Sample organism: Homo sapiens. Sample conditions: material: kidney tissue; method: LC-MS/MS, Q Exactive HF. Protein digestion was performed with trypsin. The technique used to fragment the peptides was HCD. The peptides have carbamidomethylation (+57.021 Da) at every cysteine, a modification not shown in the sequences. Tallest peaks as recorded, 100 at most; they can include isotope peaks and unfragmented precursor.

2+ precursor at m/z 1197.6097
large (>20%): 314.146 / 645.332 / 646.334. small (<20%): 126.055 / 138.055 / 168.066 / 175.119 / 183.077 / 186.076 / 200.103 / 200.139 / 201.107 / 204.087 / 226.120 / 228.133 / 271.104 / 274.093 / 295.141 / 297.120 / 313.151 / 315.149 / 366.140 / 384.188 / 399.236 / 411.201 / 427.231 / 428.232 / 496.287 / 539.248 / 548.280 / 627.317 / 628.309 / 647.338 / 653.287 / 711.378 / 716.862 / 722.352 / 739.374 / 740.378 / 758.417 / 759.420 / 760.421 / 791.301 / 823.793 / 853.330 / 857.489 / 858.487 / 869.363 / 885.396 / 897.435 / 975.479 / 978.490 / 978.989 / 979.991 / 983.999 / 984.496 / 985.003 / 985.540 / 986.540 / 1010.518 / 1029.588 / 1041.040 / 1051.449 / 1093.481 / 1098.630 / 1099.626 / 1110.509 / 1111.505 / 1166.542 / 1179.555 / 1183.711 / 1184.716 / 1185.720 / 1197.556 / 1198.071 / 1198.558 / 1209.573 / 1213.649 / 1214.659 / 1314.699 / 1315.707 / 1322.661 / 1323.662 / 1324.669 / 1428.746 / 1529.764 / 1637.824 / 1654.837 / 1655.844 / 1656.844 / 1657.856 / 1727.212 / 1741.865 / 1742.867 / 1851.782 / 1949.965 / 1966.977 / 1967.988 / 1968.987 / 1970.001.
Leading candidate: AQNLPQSPENTDLQVIPGSQTR picked at isotope +1 (prob. 90%)
Elemental formula: C100H165N31O37
Calculated monoisotopic mass: 2392.1983 Da
Explained intensity: 81%
Bonds covered: 15 of 21
Precursor neutral mass: 2393.205 Da (M+1 peak)
Residues whose order the peaks leave open: A1-Q2, P5-Q6, P8-E9, G18-T21
Ions assigned: 175.119 y1, 183.077 b2-NH3, 200.103 b2, 200.139 int NL-CO, 201.107 b2 M+1, 226.120 int PQ, 228.133 int NL, 295.141 int PQS-H2O, 297.120 b3-NH3, 313.151 int PQS, 314.146 b3, 315.149 b3 M+1, 399.236 a4, 427.231 b4, 428.232 b4 M+1, 539.248 int PQSPE, 548.280 y5, 627.317 y6-H2O, 628.309 y6-NH3, 645.332 y6, 646.334 y6 M+1, 647.338 y6 M+2, 653.287 int PQSPEN, 711.378 a7, 722.352 b7-NH3, 739.374 b7, 740.378 b7 M+1, 758.417 y7, 759.420 y7 M+1, 760.421 y7 M+2, 857.489 y8, 858.487 y8 M+1, 975.479 y18-NH3++, 983.999 y18++, 984.496 y18++ M+1, 985.003 y18++ M+2, 985.540 y9, 986.540 y9 M+1, 1098.630 y10, 1099.626 y10 M+1, 1213.649 y11, 1214.659 y11 M+1, 1314.699 y12, 1315.707 y12 M+1, 1428.746 y13, 1637.824 y15-NH3, 1654.837 y15, 1655.844 y15 M+1, 1656.844 y15 M+2, 1657.856 y15 M+3, 1741.865 y16, 1742.867 y16 M+1, 1949.965 y18-NH3, 1966.977 y18, 1967.988 y18 M+1, 1968.987 y18 M+2, 1970.001 y18 M+3